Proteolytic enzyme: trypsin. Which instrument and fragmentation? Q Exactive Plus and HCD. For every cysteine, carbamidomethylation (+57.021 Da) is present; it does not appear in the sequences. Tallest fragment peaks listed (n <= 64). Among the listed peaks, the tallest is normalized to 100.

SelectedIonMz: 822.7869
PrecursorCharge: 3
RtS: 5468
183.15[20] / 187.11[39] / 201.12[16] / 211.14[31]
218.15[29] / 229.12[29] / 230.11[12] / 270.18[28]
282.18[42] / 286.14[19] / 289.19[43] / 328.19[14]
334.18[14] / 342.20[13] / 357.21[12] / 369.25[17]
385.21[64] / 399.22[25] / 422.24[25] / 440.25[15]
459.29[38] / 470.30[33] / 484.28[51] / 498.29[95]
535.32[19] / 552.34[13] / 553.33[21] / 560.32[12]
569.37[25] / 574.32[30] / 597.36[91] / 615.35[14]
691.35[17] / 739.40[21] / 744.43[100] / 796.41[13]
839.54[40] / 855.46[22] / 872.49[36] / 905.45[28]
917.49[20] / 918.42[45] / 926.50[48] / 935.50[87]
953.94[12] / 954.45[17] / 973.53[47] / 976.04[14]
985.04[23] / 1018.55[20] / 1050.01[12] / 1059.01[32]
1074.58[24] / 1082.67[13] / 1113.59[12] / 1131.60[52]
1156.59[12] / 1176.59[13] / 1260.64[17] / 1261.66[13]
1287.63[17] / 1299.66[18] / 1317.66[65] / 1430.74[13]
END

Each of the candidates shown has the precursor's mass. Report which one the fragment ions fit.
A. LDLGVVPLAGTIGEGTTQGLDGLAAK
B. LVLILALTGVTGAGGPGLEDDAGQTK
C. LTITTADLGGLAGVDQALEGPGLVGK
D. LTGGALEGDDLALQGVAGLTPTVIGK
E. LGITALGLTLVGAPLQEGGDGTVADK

LDLGVVPLAGTIGEGTTQGLDGLAAK, choice A. The counts of b and y ions that match are 19 for A, 0 for B, 0 for C, 0 for D and 1 for E.

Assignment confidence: 99%
Peak annotations:
ion	m/z
y2	218.15
y3	289.19
y5	459.29
y6	574.32
y8	744.43
y9	872.49
y10	973.53
y11	1074.58
y12	1131.60
y13	1260.64
y14	1317.66
y15	1430.74
y20^2	935.50
y21^2	985.04
b2	229.12
b3	342.20
b4	399.22
b5	498.29
b6	597.36
y9-17	855.46
y12-18	1113.59
y14-18	1299.66
y20-18^2	926.50
a2	201.12
a5	470.30
a6	569.37
internal PL-28	183.15
internal PL	211.14
internal TQ	230.11
internal LGV	270.18
internal PLA	282.18
internal DLG	286.14
internal LGVV	369.25
internal DLGV	385.21
internal PLAGT	440.25
internal PLAGTI	553.33